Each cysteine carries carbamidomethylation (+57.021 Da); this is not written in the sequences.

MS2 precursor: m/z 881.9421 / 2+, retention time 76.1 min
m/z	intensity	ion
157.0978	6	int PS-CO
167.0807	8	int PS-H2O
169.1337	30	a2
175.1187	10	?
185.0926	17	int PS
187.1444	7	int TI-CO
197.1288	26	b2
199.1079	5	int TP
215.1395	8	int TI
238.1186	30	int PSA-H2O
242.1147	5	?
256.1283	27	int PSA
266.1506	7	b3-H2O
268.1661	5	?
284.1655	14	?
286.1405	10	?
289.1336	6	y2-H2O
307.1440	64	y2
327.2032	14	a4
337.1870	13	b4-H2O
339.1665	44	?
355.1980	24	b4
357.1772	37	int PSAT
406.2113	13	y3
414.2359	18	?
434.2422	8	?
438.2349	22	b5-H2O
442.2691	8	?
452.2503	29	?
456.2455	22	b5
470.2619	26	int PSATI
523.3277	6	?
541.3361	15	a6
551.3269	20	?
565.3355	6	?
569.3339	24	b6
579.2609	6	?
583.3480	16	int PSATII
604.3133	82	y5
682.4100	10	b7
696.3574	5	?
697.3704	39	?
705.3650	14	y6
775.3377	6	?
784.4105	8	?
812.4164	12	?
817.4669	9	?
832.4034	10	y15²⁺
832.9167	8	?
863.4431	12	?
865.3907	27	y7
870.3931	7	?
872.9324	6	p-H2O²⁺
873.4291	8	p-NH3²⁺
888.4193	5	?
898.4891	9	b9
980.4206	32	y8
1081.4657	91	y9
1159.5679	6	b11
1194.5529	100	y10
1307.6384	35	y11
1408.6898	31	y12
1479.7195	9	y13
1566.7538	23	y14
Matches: {"VPSATIITDCTPTVCK": "firm, 99%"}
Mods: only the fixed ones
Elemental formula: C74H127N19O26S2
Calculated monoisotopic mass: 1761.8641 Da
Intensity explained: 76%
Backbone bonds with an ion: 13 of 15
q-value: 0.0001
Protein match: Cuticle protein (A0A8R1WJL2)
Protein positions: 110-125
Protein's organism: Bombyx mori
Observed mass: 1761.870 Da
Order not shown by the fragments: P12-T13, C15-K16

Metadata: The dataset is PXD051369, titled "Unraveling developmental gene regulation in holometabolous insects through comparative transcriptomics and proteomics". Material from Bombyx mori was analysed. enzyme=trypsin. MS2 spectra: HCD, acquired on Orbitrap Exploris 480.